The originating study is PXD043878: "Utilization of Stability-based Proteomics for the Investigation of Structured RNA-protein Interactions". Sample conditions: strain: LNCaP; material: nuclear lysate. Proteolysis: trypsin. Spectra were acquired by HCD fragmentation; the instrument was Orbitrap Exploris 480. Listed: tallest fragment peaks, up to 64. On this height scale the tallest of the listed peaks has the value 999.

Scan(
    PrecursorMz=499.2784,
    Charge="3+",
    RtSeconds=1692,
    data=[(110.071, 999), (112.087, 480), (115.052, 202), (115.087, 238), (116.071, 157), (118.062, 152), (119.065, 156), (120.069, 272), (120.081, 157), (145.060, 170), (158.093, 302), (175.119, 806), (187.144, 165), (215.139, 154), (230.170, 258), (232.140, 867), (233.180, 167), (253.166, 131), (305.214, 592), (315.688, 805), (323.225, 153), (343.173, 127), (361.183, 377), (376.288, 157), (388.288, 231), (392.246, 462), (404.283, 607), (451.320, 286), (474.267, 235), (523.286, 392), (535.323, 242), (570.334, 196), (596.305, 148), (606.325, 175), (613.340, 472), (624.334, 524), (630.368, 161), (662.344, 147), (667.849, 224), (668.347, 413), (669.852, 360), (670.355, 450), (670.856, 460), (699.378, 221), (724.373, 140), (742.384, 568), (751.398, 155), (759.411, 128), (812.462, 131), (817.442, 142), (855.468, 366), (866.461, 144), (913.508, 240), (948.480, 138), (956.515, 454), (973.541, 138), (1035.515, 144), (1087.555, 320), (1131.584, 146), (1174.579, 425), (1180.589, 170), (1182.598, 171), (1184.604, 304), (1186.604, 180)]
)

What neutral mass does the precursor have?
The value is 1494.813 Da, the product of (m/z − 1.00728) and 3.

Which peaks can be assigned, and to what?
y1 +R: 175.119
y2 +G: 232.140
y3 +E: 361.183
y5 +IR: 630.368
y5^2: 315.688
y6 +E: 759.411
y8 +TL: 973.541
b1 +(+304.21)-S: 392.246
b2 +M: 523.286
b3 +T: 624.334
b5 +LE: 866.461
y1-NH3: 158.093
y3-H2O: 343.173
y5-NH3: 613.340
y6-NH3: 742.384
y7-NH3: 855.468
y8-NH3: 956.515
y9-NH3: 1087.555
b3-H2O: 606.325
imm R-NH3: 112.087
intact tag: 305.214

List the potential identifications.
(+304.21)-SMTLEIREGR (secure)